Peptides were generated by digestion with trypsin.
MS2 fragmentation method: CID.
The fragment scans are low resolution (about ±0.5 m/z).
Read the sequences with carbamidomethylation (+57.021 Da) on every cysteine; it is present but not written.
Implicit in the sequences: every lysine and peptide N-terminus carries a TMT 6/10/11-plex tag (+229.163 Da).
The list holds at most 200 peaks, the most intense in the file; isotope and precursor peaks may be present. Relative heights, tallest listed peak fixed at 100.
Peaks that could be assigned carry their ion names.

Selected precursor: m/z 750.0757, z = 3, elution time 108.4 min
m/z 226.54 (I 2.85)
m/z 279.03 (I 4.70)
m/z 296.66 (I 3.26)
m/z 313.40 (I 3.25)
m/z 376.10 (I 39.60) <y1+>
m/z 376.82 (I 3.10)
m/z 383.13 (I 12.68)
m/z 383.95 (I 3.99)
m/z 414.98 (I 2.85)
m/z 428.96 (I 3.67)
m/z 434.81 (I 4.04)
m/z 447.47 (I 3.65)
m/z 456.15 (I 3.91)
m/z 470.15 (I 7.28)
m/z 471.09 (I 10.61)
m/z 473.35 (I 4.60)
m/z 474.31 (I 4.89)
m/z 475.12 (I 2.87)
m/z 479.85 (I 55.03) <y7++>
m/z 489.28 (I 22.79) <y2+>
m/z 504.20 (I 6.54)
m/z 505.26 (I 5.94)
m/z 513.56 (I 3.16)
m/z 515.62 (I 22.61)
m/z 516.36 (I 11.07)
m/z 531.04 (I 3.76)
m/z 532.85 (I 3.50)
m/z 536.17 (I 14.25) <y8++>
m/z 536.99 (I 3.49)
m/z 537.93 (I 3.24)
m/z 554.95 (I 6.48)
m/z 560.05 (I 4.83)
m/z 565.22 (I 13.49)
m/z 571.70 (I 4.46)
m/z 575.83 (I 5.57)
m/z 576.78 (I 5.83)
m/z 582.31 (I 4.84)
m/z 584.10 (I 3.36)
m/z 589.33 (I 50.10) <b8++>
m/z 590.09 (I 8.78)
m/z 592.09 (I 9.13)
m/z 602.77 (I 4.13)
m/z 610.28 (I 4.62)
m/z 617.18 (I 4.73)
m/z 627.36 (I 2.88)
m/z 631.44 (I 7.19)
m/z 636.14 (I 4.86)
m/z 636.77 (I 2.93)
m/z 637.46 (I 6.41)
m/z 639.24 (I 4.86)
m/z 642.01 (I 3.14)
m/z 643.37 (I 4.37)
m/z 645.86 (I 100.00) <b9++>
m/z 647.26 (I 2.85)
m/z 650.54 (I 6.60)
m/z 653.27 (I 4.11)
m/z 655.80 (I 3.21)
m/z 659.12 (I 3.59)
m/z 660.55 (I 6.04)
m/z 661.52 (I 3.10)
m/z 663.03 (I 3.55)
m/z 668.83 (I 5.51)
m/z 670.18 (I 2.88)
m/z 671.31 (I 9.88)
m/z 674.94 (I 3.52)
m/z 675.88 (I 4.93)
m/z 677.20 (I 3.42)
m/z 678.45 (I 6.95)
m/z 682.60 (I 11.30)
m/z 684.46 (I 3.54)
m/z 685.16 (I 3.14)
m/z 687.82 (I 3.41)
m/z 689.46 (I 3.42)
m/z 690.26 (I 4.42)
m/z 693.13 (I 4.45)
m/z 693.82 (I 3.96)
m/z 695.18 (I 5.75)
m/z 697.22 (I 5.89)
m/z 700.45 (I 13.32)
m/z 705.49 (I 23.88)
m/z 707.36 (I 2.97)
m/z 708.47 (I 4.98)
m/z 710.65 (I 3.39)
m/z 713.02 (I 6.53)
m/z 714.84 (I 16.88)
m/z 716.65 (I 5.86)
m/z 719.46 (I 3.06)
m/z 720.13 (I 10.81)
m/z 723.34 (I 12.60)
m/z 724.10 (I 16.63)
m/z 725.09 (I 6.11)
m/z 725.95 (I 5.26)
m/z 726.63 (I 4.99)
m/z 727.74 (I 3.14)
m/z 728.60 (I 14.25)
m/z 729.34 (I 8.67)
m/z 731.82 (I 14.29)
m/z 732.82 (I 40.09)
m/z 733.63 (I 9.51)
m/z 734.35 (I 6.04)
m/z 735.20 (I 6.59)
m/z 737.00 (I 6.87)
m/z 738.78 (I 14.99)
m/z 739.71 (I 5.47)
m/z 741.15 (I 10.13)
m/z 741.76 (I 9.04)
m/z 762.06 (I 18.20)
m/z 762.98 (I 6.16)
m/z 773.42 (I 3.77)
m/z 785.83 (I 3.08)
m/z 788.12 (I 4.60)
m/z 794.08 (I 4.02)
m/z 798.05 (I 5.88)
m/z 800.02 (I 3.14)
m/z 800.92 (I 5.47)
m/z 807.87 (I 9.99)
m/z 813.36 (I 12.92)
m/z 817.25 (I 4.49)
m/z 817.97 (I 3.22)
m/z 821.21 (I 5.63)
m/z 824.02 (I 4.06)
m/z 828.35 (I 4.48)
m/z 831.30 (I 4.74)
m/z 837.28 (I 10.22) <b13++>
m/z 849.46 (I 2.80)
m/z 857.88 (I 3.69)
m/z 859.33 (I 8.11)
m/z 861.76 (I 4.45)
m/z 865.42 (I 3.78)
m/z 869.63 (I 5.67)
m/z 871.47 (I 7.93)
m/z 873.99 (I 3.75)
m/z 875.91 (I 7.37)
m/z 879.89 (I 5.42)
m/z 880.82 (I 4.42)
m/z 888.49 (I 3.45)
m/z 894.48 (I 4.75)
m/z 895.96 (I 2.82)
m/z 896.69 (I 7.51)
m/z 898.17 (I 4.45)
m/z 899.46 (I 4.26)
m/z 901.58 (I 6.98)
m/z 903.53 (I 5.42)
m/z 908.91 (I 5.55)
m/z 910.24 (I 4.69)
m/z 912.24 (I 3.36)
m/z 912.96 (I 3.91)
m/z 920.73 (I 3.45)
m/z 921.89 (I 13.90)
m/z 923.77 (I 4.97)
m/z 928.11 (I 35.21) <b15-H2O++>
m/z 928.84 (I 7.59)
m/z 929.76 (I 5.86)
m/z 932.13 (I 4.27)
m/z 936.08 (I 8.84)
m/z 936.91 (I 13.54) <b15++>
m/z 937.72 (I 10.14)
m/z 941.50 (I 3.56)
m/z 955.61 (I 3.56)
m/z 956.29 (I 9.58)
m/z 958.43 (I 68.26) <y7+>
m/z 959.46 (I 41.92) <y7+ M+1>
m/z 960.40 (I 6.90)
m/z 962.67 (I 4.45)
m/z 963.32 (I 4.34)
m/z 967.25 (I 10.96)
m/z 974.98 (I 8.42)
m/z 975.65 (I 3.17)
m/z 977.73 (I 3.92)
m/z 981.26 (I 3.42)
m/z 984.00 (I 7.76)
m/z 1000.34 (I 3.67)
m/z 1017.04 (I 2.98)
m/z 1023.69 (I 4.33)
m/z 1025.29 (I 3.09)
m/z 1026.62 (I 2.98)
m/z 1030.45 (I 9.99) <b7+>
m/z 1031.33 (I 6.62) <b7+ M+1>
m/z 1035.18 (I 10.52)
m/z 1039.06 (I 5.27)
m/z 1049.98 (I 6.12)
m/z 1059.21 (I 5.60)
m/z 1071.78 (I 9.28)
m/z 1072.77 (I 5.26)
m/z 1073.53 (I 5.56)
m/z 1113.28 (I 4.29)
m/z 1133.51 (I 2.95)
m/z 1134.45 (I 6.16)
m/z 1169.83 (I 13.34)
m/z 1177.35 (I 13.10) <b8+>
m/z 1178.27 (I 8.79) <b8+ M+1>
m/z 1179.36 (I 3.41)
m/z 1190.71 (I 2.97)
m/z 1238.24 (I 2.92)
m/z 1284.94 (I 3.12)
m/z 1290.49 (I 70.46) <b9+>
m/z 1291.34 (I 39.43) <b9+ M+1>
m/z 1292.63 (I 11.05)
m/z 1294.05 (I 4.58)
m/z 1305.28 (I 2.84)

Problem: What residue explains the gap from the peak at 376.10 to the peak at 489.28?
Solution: The distance between the peaks is 113.18, which fits the residue mass of leucine or isoleucine (L/I), 113.08.

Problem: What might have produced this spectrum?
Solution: DLEQDEAFIPVGESLK
Reliability: confident, 99%
Could also be: n/a

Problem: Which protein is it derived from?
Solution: Bone morphogenetic protein receptor type-1A (BMPR1A, P36894), residues 192 to 207.

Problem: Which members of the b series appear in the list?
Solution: b7, b8, b9, b13 and b15.

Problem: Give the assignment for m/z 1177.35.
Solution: m/z 1177.35 is b8+: the first 8 residues (DLEQDEAF), charge 1+.

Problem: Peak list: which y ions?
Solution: y1, y2, y7 and y8.